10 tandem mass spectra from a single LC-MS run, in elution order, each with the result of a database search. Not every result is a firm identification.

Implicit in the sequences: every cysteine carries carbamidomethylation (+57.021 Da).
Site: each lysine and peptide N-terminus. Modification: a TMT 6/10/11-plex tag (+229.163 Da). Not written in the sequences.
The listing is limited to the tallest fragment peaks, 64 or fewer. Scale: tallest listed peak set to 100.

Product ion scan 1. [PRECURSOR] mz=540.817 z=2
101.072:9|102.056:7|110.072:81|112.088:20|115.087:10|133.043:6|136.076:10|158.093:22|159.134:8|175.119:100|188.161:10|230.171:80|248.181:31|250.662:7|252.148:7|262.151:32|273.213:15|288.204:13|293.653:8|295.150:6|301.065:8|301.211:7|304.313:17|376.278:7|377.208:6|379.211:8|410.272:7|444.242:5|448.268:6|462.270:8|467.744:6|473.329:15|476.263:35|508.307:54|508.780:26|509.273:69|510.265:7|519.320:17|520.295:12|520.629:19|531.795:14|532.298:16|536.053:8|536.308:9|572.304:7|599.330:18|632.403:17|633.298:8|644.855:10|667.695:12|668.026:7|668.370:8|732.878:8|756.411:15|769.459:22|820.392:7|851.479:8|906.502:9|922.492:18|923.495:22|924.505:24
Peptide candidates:
1. AAFIHHR: high
Molecular formula: C47[13C]4H78N15[15N]O10
Theoretical neutral mass: 1079.6191 Da
Bonds covered: 5 of 6
Neutral mass: 1079.619 Da
Labelled peaks:
y1	175.119
immonium H	110.072
whole tag	230.171
y1-17	158.093
b5	769.459
immonium R-17	112.088
b4	632.403
b3	519.320
parent-17^2	532.298
a1	273.213
b6	906.502
b1	301.211
y2-17	295.150

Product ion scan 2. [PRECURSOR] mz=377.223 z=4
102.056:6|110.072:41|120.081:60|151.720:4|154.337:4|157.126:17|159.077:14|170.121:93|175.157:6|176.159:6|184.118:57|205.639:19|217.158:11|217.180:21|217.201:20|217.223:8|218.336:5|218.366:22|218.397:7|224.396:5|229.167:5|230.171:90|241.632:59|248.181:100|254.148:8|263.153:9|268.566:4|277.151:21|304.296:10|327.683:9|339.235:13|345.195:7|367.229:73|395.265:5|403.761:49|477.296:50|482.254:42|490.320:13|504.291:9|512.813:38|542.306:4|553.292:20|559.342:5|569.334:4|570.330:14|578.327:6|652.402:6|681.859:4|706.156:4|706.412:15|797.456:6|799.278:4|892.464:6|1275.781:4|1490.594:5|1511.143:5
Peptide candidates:
1. HDAPARRGQLR: high
Molecular formula: C60[13C]4H109N24[15N]O17
Theoretical neutral mass: 1504.8538 Da
Bonds covered: 4 of 10
Neutral mass: 1504.863 Da
Labelled peaks:
whole tag	230.171
b1	367.229
b2^2	241.632
b1^2	184.118
y8^2	477.296
b2	482.254
immonium H	110.072
y9^2	512.813
b3^2	277.151
b3	553.292
y10^2	570.330
a1	339.235
y9-17^2	504.291
b7^3	345.195

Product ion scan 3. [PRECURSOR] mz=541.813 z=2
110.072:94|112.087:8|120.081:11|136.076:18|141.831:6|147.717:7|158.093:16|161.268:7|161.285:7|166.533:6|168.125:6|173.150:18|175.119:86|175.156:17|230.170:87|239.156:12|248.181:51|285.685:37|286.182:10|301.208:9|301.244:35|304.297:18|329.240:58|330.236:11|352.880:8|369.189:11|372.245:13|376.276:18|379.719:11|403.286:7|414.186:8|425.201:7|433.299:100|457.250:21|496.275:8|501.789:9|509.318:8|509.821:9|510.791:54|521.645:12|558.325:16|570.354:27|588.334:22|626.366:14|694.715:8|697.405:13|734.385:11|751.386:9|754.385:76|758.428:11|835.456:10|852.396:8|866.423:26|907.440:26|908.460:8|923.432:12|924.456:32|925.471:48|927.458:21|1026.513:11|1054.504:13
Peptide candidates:
1. VPAEAPNR: low
Neutral mass: 1081.611 Da
Labelled peaks:
whole tag	230.170
y1	175.119
y7	754.385
b1	329.240
a1	301.244
y4	457.250
y1-17	158.093
b4	626.366
b5	697.405
y3-17	369.189
immonium R-17	112.087

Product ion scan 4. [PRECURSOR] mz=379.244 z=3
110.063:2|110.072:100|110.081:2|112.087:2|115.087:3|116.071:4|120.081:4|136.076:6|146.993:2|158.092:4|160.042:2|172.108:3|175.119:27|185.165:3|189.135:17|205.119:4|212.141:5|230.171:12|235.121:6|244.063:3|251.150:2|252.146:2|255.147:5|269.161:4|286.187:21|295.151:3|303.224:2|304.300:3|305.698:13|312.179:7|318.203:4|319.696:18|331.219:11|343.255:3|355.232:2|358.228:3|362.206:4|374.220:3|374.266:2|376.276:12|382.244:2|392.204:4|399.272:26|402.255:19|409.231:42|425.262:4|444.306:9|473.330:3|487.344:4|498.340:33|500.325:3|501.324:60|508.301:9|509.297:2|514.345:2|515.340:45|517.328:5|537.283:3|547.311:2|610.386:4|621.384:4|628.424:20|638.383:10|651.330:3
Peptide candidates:
1. TAIIVPHR: very high
Molecular formula: C49[13C]4H91N14[15N]O12
Theoretical neutral mass: 1134.7076 Da
Bonds covered: 7 of 7
Neutral mass: 1134.710 Da
Labelled peaks:
immonium H	110.072
b3	515.340
y3	409.231
y1	175.119
b4	628.424
b2	402.255
whole tag	230.171
b1	331.219
y4	508.301
y2	312.179
internal-PH	235.121
y3^2	205.119
y1-17	158.092
a3	487.344
y5	621.384
y3-17	392.204
y2-17	295.151
a1	303.224
immonium R-17	112.087

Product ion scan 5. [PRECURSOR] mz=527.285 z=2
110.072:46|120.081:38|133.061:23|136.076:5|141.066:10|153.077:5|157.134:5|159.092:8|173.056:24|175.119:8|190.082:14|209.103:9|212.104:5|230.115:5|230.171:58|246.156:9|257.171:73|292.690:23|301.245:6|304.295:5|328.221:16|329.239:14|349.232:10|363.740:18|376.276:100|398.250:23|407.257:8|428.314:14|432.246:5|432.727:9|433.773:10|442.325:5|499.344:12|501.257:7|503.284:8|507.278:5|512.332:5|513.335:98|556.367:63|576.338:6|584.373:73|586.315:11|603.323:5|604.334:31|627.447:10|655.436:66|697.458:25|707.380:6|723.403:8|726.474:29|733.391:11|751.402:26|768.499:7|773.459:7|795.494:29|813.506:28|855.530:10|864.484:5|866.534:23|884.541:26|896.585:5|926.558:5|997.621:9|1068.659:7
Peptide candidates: unidentified
Neutral mass: 1052.555 Da
Part of the spectrum fits: VVAGVASALAHK/3 at m/z 527.67, with y1 376.276, b3 499.344, y2 513.335, b4 556.367, y3 584.373, b5 655.436, y4 697.458, b6 726.474, b7 813.506, y6 855.530, b8 884.541, y7 926.558, b9 997.621, b10 1068.659

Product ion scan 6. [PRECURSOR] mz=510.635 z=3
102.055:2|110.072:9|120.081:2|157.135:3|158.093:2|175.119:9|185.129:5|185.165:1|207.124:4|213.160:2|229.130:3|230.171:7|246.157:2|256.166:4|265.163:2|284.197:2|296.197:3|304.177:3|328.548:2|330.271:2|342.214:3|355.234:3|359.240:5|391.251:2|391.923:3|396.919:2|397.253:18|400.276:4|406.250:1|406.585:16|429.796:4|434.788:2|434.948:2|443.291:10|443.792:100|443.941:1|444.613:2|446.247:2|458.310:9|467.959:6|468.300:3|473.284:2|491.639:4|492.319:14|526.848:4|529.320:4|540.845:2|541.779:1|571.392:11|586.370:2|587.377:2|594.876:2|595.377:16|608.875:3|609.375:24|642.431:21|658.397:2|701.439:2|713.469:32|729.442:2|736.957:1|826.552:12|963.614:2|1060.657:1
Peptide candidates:
1. LLDSASQLQGIR: high
Molecular formula: C63[13C]4H117N18[15N]O21
Theoretical neutral mass: 1528.8776 Da
Bonds covered: 5 of 11
Neutral mass: 1528.883 Da
Labelled peaks:
y1	175.119
whole tag	230.171
y5	586.370
y1-17	158.093
b5	729.442
a5	701.439
b4	658.397
y4	473.284

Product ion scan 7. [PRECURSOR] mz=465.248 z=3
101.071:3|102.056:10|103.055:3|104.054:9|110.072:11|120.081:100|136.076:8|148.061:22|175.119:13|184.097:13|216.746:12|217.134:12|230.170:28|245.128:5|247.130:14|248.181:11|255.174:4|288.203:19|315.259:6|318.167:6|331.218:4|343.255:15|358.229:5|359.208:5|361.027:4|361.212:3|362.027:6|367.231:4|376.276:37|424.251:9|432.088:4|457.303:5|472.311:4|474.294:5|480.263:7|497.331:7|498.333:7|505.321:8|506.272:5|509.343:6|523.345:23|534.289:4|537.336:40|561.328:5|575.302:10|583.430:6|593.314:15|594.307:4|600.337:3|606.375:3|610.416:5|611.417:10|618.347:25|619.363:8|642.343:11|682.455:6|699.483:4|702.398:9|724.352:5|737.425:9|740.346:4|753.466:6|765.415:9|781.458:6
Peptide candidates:
1. EFSMM(ox)FK: moderate
2. EFSM(ox)MFK: very low
Localization is not certain.
Neutral mass: 1392.722 Da
Labelled peaks, taking the likeliest candidate:
immonium F	120.081
y1	376.276
whole tag	230.170
y2	523.345
b3	593.314
immonium E	102.056
b3-18	575.302
immonium M	104.054
y4-64	737.425
b1	359.208
b4	724.352
a1	331.218

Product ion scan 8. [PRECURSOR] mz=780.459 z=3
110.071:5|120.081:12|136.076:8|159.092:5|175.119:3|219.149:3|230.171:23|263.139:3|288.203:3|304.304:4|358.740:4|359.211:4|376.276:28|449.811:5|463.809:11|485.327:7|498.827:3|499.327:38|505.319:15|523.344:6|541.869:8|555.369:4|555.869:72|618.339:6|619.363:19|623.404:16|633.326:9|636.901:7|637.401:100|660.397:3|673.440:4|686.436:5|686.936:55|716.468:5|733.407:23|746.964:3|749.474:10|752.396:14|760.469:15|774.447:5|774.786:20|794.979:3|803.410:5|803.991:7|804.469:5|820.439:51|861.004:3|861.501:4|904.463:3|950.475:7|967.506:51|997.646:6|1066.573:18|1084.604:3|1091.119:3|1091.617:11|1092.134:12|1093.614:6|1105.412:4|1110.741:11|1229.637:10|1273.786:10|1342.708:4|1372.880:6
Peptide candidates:
1. EKPLALYVFSNNEK: very high
Molecular formula: C100[13C]12H178N21[15N]3O29
Theoretical neutral mass: 2338.3505 Da
Bonds covered: 12 of 13
Neutral mass: 2338.355 Da
Labelled peaks:
b7^2	637.401
b6^2	555.869
b8^2	686.936
y6	967.506
y5	820.439
b5^2	499.327
y1	376.276
whole tag	230.171
y4	733.407
parent-17^3	774.786
y3	619.363
y7	1066.573
b9^2	760.469
y2	505.319
immonium F	120.081
b4^2	463.809
b7	1273.786
y8	1229.637
immonium Y	136.076
b10^2	803.991
y6-17	950.475
b5	997.646
b2	716.468
y5-17	803.410
b2^2	358.740
b1	359.211
b11^2+i	861.501
internal-YV	263.139
b11^2	861.004
b10-18^2	794.979

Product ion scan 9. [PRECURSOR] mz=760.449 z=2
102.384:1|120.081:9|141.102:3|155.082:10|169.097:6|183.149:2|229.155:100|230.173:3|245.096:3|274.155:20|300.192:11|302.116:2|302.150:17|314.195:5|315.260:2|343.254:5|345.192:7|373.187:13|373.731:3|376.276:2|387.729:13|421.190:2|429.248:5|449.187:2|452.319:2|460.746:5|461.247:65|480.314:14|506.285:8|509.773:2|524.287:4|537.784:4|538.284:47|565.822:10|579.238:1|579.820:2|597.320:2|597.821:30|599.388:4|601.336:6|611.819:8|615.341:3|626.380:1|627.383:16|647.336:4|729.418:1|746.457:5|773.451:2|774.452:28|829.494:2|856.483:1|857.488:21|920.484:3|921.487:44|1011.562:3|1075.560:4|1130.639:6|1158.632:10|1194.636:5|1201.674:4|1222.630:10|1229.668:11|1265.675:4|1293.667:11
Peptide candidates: no reliable match
Neutral mass: 1518.883 Da

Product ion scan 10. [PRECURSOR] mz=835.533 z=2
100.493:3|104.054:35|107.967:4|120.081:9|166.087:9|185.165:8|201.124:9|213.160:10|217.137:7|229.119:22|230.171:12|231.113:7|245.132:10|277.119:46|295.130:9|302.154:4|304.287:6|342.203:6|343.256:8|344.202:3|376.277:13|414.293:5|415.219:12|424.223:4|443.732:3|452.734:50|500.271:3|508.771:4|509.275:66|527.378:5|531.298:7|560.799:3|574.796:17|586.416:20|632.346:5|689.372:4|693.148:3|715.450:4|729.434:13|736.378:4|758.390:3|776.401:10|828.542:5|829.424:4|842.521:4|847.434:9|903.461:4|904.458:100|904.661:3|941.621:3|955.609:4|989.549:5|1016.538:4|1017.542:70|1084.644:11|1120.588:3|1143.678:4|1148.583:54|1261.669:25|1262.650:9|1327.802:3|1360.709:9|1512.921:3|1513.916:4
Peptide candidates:
1. LALSDLLEPLK: high
Molecular formula: C72[13C]8H138N14[15N]2O21
Theoretical neutral mass: 1669.0432 Da
Bonds covered: 8 of 10
Neutral mass: 1669.051 Da
Labelled peaks:
y3	586.416
b5	729.434
y1	376.277
whole tag	230.171
b8	1084.644
b1	343.256
b2	414.293
b3	527.378
y5	828.542
y8	1143.678
b7	955.609
y4	715.450
b6	842.521
y6	941.621
y10	1327.802

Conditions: Origin (species): Rattus norvegicus. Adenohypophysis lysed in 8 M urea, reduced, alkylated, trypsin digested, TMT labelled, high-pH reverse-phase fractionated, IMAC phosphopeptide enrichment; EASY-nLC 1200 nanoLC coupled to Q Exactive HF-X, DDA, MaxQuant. The sample: material: adenohypophysis; multiplexed conditions: negative control and GnRH (gonadorelin) treated. Cleavage enzyme: trypsin. Note that fragmentation was by HCD.